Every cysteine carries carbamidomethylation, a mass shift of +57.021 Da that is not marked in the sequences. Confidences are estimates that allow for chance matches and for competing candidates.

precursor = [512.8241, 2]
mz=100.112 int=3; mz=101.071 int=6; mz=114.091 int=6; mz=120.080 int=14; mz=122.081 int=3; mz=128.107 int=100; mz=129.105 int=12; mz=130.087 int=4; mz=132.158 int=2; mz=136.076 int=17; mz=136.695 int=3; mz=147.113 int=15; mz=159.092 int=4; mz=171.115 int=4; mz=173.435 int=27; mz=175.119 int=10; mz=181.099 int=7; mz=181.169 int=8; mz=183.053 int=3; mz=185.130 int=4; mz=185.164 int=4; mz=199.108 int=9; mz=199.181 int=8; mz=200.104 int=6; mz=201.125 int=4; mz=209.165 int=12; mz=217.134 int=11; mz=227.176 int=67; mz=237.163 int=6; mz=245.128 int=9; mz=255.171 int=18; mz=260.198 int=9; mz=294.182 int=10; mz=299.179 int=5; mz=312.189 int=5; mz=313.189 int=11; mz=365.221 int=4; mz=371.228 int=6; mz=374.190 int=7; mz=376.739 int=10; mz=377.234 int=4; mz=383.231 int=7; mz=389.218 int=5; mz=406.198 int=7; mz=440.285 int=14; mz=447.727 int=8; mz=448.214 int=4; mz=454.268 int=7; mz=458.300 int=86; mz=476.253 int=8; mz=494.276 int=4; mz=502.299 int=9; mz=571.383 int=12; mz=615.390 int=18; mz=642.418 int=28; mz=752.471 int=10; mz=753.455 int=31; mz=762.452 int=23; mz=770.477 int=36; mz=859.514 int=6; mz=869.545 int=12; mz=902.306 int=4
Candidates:
1. [Acetyl]-IVQALPTIK [0.80]
Neutral mass: 1023.634 Da
Annotation: 101.071 immonium Q, 128.107 a1, 130.087 y1-NH3, 147.113 y1, 171.115 PT-CO internal, 181.099 PT-H2O internal, 185.130 AL internal, 199.108 PT internal, 200.104 QA internal, 227.176 a2, 237.163 b2-H2O, 255.171 b2, 260.198 y2, 313.189 QAL internal, 365.221 b3-H2O, 376.739 y7-H2O²⁺, 377.234 y7-NH3²⁺, 383.231 b3, 440.285 y4-H2O, 454.268 b4, 458.300 y4, 571.383 y5, 642.418 y6, 752.471 y7-H2O, 753.455 y7-NH3, 770.477 y7, 869.545 y8

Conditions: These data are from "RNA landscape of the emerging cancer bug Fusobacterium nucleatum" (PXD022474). Source organism: Fusobacterium nucleatum subsp. nucleatum ATCC 23726. Sample details: strain: ATCC 23726. The digest was prepared with trypsin. Instrument and fragmentation method: Orbitrap Fusion, HCD.